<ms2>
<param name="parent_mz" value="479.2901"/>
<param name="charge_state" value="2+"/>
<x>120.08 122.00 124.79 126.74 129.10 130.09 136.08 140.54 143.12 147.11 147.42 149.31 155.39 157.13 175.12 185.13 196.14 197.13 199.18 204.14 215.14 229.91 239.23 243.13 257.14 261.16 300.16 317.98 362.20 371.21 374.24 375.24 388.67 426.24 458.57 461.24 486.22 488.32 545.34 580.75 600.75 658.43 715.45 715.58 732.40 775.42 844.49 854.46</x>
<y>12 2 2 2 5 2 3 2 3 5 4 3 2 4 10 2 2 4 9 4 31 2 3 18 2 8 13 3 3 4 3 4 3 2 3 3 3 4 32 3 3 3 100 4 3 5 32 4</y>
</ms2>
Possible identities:
1. LEGLGISIR (prob. 0.99)
Mods: none
Elemental formula: C42H76N12O13
Precursor error: +0.2 ppm
Bond coverage: 7 of 8
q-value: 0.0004
Protein: RNA-splicing ligase RtcB homolog (LOC113508025, A0A7E5X325)
Residues: 453-461
Ions assigned: [(715.45, "y_7+"), (844.49, "y_8+"), (545.34, "y_5+"), (215.14, "a_2+"), (243.13, "b_2+"), (300.16, "b_3+"), (175.12, "y_1+"), (488.32, "y_4+"), (375.24, "y_3+"), (658.43, "y_6+")]

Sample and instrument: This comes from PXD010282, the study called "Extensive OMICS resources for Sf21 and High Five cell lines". Organisms in this study: Spodoptera frugiperda and Trichoplusia ni. Recorded for this sample: strain: High Five; material: cells; extract: tryptic peptides, high pH reversed-phase prefractionated; method: MaxQuant Andromeda peak list, HCD FTMS. Proteolysis: trypsin. Note that fragments of known charge are reported as if singly charged.